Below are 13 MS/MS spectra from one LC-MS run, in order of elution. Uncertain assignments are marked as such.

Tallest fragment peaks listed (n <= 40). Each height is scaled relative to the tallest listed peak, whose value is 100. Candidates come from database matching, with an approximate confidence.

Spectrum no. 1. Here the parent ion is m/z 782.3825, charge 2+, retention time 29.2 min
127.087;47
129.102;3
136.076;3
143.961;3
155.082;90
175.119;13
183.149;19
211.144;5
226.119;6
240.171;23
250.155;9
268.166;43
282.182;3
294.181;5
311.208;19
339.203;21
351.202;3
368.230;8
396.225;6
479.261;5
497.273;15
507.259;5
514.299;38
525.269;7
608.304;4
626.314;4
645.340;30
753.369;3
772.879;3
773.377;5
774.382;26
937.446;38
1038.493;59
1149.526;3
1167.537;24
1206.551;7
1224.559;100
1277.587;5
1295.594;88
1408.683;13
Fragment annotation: 127.087 [a2] | 136.076 [Imm-Y] | 155.082 [b2] | 175.119 [y1] | 183.149 [internal PI-CO] | 211.144 [internal PI] | 240.171 [a3] | 250.155 [b3-H2O] | 268.166 [b3] | 282.182 [internal PIA] | 311.208 [a4] | 339.203 [b4] | 368.230 [a5] | 396.225 [b5] | 497.273 [y4-NH3] | 507.259 [b6-H2O] | 514.299 [y4] | 525.269 [b6] | 608.304 [b7-H2O] | 626.314 [b7] | 645.340 [y5] | 753.369 [y13²⁺] | 772.879 [precursor-H2O²⁺] | 773.377 [precursor-H2O²⁺ iso1] | 774.382 [y6] | 937.446 [y7] | 1038.493 [y8] | 1149.526 [y9-H2O] | 1167.537 [y9] | 1206.551 [y10-H2O] | 1224.559 [y10] | 1277.587 [y11-H2O] | 1295.594 [y11] | 1408.683 [y12]
Match: GPIAGETYEMPLER via the M+1 peak (prob. 99%)

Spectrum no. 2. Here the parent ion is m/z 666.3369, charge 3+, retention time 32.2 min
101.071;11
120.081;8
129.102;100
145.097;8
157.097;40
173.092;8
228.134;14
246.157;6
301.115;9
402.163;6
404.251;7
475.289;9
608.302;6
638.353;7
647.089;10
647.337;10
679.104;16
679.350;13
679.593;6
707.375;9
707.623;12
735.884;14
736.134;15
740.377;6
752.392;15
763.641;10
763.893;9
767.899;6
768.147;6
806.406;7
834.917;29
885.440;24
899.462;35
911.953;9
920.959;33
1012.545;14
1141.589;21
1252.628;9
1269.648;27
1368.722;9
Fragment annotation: 101.071 [Imm-Q] | 120.081 [Imm-F] | 129.102 [a2] | 145.097 [internal AT-CO] | 157.097 [b2] | 173.092 [internal AT] | 228.134 [b3] | 301.115 [internal GDQ] | 402.163 [internal TGDQ] | 404.251 [y3] | 475.289 [y4] | 638.353 [y5] | 740.377 [y12-NH3²⁺] | 752.392 [y6] | 806.406 [y13²⁺] | 834.917 [y14²⁺] | 885.440 [y15²⁺] | 899.462 [y7] | 911.953 [y16-H2O²⁺] | 920.959 [y16²⁺] | 1012.545 [y8] | 1141.589 [y9] | 1252.628 [y10-NH3] | 1269.648 [y10] | 1368.722 [y11]
Match: GVATGDQVQEIFNYAKEK (prob. 99%)

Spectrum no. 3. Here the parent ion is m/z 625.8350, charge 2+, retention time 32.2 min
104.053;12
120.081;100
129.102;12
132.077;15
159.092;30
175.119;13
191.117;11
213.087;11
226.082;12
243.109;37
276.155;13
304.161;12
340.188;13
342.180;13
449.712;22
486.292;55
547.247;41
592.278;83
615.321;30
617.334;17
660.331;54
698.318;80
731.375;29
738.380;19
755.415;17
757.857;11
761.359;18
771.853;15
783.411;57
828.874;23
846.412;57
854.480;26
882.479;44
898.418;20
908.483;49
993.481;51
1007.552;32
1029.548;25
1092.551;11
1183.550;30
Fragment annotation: 120.081 [Imm-F] | 175.119 [y1] | 226.082 [b2-NH3] | 243.109 [b2] | 342.180 [b3] | 738.380 [y6] | 908.483 [y8] | 1007.552 [y9]
Match: NQVGIELFSSR via the M+1 peak (prob. 70%)

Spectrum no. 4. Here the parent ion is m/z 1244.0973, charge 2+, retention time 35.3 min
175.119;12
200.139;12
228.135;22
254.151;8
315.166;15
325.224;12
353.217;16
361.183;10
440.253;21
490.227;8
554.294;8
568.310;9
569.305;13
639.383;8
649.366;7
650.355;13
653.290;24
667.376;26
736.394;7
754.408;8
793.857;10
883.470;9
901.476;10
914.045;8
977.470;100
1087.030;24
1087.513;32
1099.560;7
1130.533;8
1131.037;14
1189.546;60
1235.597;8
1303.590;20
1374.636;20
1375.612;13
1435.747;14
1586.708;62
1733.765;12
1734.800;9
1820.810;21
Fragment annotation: 175.119 [y1] | 200.139 [a2] | 228.135 [b2] | 254.151 [internal PVG] | 315.166 [b3] | 353.217 [internal PVGV] | 361.183 [y3] | 440.253 [internal PVGVS] | 490.227 [y4] | 568.310 [b6] | 639.383 [a7] | 649.366 [b7-H2O] | 650.355 [b7-NH3] | 653.290 [y5] | 667.376 [b7] | 736.394 [b8-H2O] | 754.408 [b8] | 793.857 [y14²⁺] | 883.470 [b9-H2O] | 901.476 [b9] | 977.470 [y8] | 1130.533 [y21²⁺] | 1131.037 [y21²⁺ iso1] | 1189.546 [y10] | 1303.590 [y11] | 1374.636 [y12] | 1586.708 [y14] | 1733.765 [y15] | 1820.810 [y16]
Match: NISPVGVSFPDANPDPNIYEADR (prob. 99%)

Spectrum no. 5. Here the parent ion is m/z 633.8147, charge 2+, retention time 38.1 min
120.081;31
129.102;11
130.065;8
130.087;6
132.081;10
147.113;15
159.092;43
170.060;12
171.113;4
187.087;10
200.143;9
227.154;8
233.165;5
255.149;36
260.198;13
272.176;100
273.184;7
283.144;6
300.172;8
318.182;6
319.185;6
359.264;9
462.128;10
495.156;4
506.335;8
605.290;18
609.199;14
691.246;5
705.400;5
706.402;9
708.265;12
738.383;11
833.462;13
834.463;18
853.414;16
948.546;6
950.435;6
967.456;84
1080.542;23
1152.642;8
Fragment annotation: 120.081 [Imm-F] | 129.102 [y1-H2O] | 130.087 [y1-NH3] | 147.113 [y1] | 159.092 [Imm-W] | 260.198 [y2] | 272.176 [a2] | 300.172 [b2] | 359.264 [y3] | 462.128 [internal NDCE] | 495.156 [internal DCEF] | 506.335 [y4] | 738.383 [y6] | 853.414 [y7] | 950.435 [y8-NH3] | 967.456 [y8] | 1080.542 [y9]
Match: WINDCEFVLK (prob. 90%)

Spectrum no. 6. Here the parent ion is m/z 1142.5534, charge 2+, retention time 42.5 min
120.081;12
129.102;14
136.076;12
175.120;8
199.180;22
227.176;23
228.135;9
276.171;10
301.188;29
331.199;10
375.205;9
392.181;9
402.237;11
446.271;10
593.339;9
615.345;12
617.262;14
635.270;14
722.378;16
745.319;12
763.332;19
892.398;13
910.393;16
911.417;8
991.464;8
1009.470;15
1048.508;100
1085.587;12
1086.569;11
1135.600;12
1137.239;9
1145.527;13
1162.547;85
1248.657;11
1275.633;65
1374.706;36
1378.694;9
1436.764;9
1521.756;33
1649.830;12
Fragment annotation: 120.081 [Imm-F] | 175.120 [y1] | 228.135 [internal VQ] | 276.171 [y2] | 375.205 [internal VQF] | 446.271 [y4] | 593.339 [y5] | 617.262 [b6-H2O] | 635.270 [b6] | 722.378 [y6] | 745.319 [b7-H2O] | 763.332 [b7] | 892.398 [b8-H2O] | 910.393 [b8] | 991.464 [b9-H2O] | 1009.470 [b9] | 1048.508 [y9] | 1145.527 [y10-NH3] | 1162.547 [y10] | 1275.633 [y11] | 1374.706 [y12] | 1521.756 [y13] | 1649.830 [y14]
Match: FDTN(+0.98)GVQFVINPNDEFGLTR (prob. 90%)

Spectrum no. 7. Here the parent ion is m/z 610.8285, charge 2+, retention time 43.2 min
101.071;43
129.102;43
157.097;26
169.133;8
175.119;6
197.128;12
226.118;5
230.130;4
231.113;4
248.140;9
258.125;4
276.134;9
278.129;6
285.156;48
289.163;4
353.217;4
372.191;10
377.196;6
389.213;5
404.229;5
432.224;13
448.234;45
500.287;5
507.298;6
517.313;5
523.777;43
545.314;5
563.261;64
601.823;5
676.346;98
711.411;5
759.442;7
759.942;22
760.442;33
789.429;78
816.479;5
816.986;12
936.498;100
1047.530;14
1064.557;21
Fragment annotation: 101.071 [Imm-Q] | 129.102 [a2] | 157.097 [b2] | 175.119 [y1] | 248.140 [internal QF-CO] | 276.134 [internal QF] | 278.129 [y2] | 285.156 [b3] | 377.196 [y3] | 404.229 [a4] | 432.224 [b4] | 448.234 [y4] | 517.313 [a5] | 523.777 [y9-H2O²⁺] | 545.314 [b5] | 563.261 [y5] | 601.823 [precursor-H2O²⁺] | 676.346 [y6] | 789.429 [y7] | 936.498 [y8] | 1047.530 [y9-NH3] | 1064.557 [y9]
Match: GVQFLLDAVCR (prob. 90%)

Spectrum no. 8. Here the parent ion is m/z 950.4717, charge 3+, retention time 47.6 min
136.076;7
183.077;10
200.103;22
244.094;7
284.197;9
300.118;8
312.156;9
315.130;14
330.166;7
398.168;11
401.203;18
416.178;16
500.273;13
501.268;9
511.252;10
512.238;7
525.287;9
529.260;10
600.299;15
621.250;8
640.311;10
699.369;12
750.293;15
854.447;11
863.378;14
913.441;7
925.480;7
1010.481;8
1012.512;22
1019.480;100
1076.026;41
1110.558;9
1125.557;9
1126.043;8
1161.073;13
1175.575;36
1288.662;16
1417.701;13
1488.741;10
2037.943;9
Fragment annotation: 136.076 [Imm-Y] | 183.077 [b2-NH3] | 200.103 [b2] | 244.094 [internal QD] | 284.197 [internal LAV] | 300.118 [internal PDS] | 312.156 [internal DTL-H2O] | 315.130 [b3] | 330.166 [internal DTL] | 398.168 [b4-H2O] | 401.203 [internal DTLA] | 416.178 [b4] | 501.268 [a5] | 511.252 [b5-H2O] | 512.238 [b5-NH3] | 525.287 [y4] | 529.260 [b5] | 600.299 [b6] | 621.250 [internal PDSSYA] | 640.311 [y5] | 699.369 [b7] | 854.447 [y7] | 913.441 [y16²⁺] | 925.480 [y8] | 1010.481 [y18-H2O²⁺] | 1012.512 [y9] | 1019.480 [y18²⁺] | 1076.026 [y19²⁺] | 1125.557 [y20²⁺] | 1161.073 [y21²⁺] | 1175.575 [y10] | 1288.662 [y11] | 1417.701 [y12] | 1488.741 [y13] | 2037.943 [y18]
Match: AQDTLAVIPDSSYAEIYSATIDFCKK (prob. 90%)

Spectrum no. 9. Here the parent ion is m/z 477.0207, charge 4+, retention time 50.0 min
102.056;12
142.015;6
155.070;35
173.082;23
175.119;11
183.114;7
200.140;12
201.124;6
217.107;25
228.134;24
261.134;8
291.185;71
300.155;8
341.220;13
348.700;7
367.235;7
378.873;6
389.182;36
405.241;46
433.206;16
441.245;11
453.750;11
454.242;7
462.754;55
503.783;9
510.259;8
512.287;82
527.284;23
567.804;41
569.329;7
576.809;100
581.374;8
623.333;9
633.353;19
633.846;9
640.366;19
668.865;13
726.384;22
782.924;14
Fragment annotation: 102.056 [Imm-E] | 175.119 [y1] | 200.140 [a2] | 228.134 [b2] | 291.185 [y4²⁺] | 300.155 [internal LDA] | 341.220 [b3] | 348.700 [y5²⁺] | 405.241 [y6²⁺] | 453.750 [y7-H2O²⁺] | 454.242 [y7-NH3²⁺] | 462.754 [y7²⁺] | 512.287 [y8²⁺] | 567.804 [y9-H2O²⁺] | 569.329 [b5] | 576.809 [y9²⁺] | 623.333 [b6-NH3] | 633.353 [y10²⁺] | 640.366 [b6] | 668.865 [y11²⁺] | 726.384 [y12²⁺] | 782.924 [y13²⁺]
Match: INILDALEVDLDHLRR (prob. 99%)

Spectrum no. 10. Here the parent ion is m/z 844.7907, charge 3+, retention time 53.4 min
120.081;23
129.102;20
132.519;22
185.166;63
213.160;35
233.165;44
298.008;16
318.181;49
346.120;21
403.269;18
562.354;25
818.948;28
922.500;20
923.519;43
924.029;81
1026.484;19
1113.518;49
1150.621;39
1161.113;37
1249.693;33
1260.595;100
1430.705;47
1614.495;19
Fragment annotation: 129.102 [y1-H2O] | 185.166 [a2] | 213.160 [b2] | 562.354 [y5] | 922.500 [y9] | 923.519 [y18²⁺] | 1150.621 [y11] | 1249.693 [y12]
Match: IVSEEEPIVSSLVDLSMAASKLSK (prob. 90%)

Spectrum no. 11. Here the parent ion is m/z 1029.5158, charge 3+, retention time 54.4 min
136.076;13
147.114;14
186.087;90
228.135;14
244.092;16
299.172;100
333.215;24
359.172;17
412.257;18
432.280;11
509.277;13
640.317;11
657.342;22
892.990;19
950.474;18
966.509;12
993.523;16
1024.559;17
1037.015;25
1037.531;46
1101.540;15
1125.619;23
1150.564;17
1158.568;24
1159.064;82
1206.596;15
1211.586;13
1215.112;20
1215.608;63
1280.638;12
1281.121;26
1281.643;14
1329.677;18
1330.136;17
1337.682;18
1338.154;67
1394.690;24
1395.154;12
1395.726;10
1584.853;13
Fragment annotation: 147.114 [y1] | 186.087 [b2] | 228.135 [internal NL] | 244.092 [internal NE] | 299.172 [b3] | 333.215 [y3] | 412.257 [b4] | 432.280 [y4] | 509.277 [b5-NH3] | 640.317 [b6-NH3] | 657.342 [b6] | 993.523 [y18²⁺] | 1037.015 [y19²⁺] | 1101.540 [b10] | 1125.619 [y10] | 1150.564 [y21-NH3²⁺] | 1159.064 [y21²⁺] | 1206.596 [y22-H2O²⁺] | 1215.608 [y22²⁺] | 1281.121 [y23²⁺] | 1338.154 [y24²⁺] | 1394.690 [y25²⁺]
Match: ANLINMLN(+0.98)ESSDSLDETITHLNEVVSVK (prob. 70%)

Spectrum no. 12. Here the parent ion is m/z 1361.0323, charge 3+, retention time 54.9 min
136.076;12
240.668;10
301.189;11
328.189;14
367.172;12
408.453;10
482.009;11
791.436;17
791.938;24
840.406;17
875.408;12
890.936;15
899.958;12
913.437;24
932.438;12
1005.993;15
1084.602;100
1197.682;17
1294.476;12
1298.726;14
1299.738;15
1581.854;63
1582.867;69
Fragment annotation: 136.076 [Imm-Y] | 301.189 [y3] | 791.436 [y15²⁺] | 791.938 [y15²⁺ iso1] | 913.437 [b16²⁺] | 1084.602 [y11] | 1197.682 [y12] | 1298.726 [y13] | 1299.738 [y13 iso1] | 1581.854 [y15] | 1582.867 [y15 iso1]
Match: ETLPEAFKNVDGDVYFIAWTTTPWTLPSNTALTVGPK via the M+1 peak (prob. 60%)

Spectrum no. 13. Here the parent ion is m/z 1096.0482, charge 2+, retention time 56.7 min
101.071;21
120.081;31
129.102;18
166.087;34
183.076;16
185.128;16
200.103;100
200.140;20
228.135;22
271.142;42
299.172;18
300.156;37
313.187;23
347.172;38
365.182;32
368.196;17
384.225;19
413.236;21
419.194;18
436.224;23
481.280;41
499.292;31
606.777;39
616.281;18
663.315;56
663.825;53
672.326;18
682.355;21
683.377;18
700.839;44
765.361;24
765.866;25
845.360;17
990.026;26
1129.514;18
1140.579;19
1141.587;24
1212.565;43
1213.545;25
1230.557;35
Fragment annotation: 101.071 [a1] | 120.081 [Imm-F] | 166.087 [y1] | 200.140 [a2] | 228.135 [b2] | 271.142 [internal AQA] | 299.172 [b3] | 300.156 [internal IGE] | 313.187 [internal IAQ] | 347.172 [y3-H2O] | 365.182 [y3] | 368.196 [b4-H2O] | 384.225 [internal IAQA] | 419.194 [y4-NH3] | 436.224 [y4] | 481.280 [b5-H2O] | 499.292 [b5] | 1129.514 [b11] | 1212.565 [b12-H2O] | 1213.545 [b12-NH3] | 1230.557 [b12]
Match: QVASISANNDETIGELIAQAF (prob. 90%)

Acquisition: Organisms in this study: Cellulophaga lytica and Pseudosulfitobacter pseudonitzschiae. Sample conditions: material: cells from agar colonies; medium: RMAR agar (1.2% agar). Peptides were produced with trypsin as the protease. Data were collected with HCD fragmentation on Orbitrap Exploris 480.